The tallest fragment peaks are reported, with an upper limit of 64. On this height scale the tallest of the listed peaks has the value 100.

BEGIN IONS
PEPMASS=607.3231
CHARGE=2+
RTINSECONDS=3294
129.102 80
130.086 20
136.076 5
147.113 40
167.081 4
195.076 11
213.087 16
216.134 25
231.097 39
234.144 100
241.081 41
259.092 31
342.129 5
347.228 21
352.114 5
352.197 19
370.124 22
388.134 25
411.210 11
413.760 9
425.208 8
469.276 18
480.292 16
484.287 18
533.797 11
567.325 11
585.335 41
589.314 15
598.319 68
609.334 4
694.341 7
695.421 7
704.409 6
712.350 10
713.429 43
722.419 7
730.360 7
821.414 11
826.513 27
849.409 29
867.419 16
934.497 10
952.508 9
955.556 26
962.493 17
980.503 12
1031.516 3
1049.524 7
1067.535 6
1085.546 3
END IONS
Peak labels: 147.113 is y1; 234.144 is y2; 347.228 is y3; 484.287 is y4; 585.335 is y5; 713.429 is y6; 826.513 is y7; 413.760 is y7(2+); 955.556 is y8; 259.092 is b2; 388.134 is b3; 730.360 is b6; 867.419 is b7; 980.503 is b8; 1067.535 is b9; 129.102 is y1-H2O; 130.086 is y1-NH3; 216.134 is y2-H2O; 567.325 is y5-H2O; 695.421 is y6-H2O; 469.276 is y8-H2O(2+); 533.797 is y9-H2O(2+); 241.081 is b2-H2O; 370.124 is b3-H2O; 712.350 is b6-H2O; 849.409 is b7-H2O; 425.208 is b7-H2O(2+); 962.493 is b8-H2O; 1049.524 is b9-H2O; 231.097 is a2; 952.508 is a8; 598.319 is p-H2O(2+); 352.197 is internal-THI; 480.292 is internal-LKTH
Match: EEELKTHISK
Reliability: 99%
Elemental formula: C52H88N14O19; Calculated mass: 1212.6350 Da; Precursor error: -2.8 ppm; Bond coverage: 8 of 9; Protein match: X-ray repair cross-complementing protein 6 (XRCC6, P12956); Position in protein: 561-570; Species: Homo sapiens; Neutral mass: 1212.632 Da; Termini: one end was not made by the enzyme

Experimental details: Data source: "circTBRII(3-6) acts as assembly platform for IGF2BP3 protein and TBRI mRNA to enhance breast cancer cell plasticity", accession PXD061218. Sample source (organism): Homo sapiens. Conditions of this sample: strain: MDA-MB-231; material: cell lysate; extract: RNA pull-down with biotinylated antisense probe, on-bead tryptic digest. Cleaved with trypsin. Instrument: Orbitrap Exploris 480; fragmentation: HCD.